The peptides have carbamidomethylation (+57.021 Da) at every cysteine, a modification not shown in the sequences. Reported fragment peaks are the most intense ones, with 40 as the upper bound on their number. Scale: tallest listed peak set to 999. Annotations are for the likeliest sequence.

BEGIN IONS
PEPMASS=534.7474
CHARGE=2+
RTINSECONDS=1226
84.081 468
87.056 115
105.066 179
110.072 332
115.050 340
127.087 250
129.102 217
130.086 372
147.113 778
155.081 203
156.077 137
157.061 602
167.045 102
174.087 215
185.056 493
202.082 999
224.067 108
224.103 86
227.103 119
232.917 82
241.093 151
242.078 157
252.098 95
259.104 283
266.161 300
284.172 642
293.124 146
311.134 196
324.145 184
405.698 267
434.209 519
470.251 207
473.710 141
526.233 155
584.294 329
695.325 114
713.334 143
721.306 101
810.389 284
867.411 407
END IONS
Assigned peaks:
| m/z | ion |
|---|---|
| 147.113 | y1 |
| 284.172 | y2 |
| 470.251 | y3 |
| 584.294 | y4 |
| 713.334 | y5 |
| 810.389 | y6 |
| 405.698 | y6++ |
| 867.411 | y7 |
| 434.209 | y7++ |
| 202.082 | b2 |
| 259.104 | b3 |
| 129.102 | y1-H2O |
| 130.086 | y1-NH3 |
| 266.161 | y2-H2O |
| 695.325 | y5-H2O |
| 185.056 | b2-NH3 |
| 241.093 | b3-H2O |
| 242.078 | b3-NH3 |
| 174.087 | a2 |
| 526.233 | prec-NH3++ |
| 127.087 | int(GP-CO) |
| 155.081 | int(GP) |
| 227.103 | int(PE) |
| 324.145 | int(WH) |
| 84.081 | Imm-K-NH3 |
| 87.056 | Imm-N |
| 110.072 | Imm-H |
Assignment: SNGPENWHK
P(correct): 99%
Modifications: none
Elemental formula: C46H65N15O15
Share of listed intensity explained: 79%
Cleavages seen: 7 of 8
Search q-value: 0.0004

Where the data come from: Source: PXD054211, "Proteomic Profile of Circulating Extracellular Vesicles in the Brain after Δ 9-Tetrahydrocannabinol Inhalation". Origin (species): Rattus norvegicus. The sample: strain: Wistar; material: cerebrospinal fluid extracellular vesicles; extract: size-exclusion EV isolation, RIPA lysis, tryptic digest. The enzyme used for digestion was trypsin. Acquisition instrument: Q Exactive HF-X.